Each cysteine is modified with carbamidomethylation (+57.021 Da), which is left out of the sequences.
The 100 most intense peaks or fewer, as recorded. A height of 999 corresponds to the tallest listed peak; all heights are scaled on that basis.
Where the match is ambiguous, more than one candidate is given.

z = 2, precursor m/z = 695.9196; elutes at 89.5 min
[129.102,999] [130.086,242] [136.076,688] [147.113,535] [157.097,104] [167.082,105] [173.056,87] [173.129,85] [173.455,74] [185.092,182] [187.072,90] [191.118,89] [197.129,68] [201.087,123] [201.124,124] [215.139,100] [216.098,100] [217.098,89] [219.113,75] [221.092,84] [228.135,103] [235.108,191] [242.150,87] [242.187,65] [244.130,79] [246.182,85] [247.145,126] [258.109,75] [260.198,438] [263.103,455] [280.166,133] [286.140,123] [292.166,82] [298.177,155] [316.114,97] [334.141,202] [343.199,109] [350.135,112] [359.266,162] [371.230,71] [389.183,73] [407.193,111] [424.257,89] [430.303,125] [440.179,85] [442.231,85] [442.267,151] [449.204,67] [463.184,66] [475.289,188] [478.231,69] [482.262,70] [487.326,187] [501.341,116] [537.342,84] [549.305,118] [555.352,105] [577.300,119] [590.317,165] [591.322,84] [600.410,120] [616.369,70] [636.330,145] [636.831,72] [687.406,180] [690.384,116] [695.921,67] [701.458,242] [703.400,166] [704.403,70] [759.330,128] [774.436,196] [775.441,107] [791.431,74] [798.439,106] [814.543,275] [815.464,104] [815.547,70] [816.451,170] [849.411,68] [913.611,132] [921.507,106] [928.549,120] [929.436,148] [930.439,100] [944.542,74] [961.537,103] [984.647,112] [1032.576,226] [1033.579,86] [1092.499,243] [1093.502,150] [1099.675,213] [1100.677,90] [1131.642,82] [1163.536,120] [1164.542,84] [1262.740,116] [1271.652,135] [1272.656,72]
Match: KYDAVITLGAVIK, 0.99
Mods: none; Formula: C65H111N15O18; Theoretical neutral mass: 1389.8232 Da; Precursor mass error: +1.1 ppm; Matched intensity: 49%; Bonds covered: 12 of 12; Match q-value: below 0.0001; Protein match: 6,7-dimethyl-8-ribityllumazine synthase (ribH, Q8RIR4); Species: Fusobacterium nucleatum
Interpreted peaks: 129.102 is y1-H2O; 130.086 is y1-NH3; 136.076 is Imm-Y; 147.113 is y1; 228.135 is internal GAV; 242.150 is internal LGA; 242.187 is y2-H2O; 260.198 is y2; 286.140 is internal DAV; 292.166 is b2; 343.199 is internal TLGA; 350.135 is internal YDA; 359.266 is y3; 389.183 is b3-H2O; 407.193 is b3; 430.303 is y4; 449.204 is internal YDAV; 478.231 is b4; 487.326 is y5; 549.305 is a5; 577.300 is b5; 600.410 is y6; 687.406 is precursor-NH3 2+; 690.384 is b6; 695.921 is precursor 2+; 701.458 is y7; 791.431 is b7; 814.543 is y8; 815.547 is y8 13C; 913.611 is y9; 961.537 is b9; 984.647 is y10; 1032.576 is b10; 1033.579 is b10 13C; 1099.675 is y11; 1100.677 is y11 13C; 1131.642 is b11; 1262.740 is y12

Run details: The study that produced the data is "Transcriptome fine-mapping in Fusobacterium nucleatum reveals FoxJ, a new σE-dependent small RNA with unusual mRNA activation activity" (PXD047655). The sample derives from Fusobacterium nucleatum subsp. nucleatum ATCC 23726. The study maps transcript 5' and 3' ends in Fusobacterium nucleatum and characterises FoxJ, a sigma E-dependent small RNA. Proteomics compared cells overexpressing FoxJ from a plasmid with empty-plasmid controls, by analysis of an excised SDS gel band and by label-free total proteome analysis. The sample: strain: ATCC 23726; material: cells; genome: NZ_CP028109.1. Enzyme: trypsin. Spectra were recorded on Orbitrap Fusion using HCD fragmentation.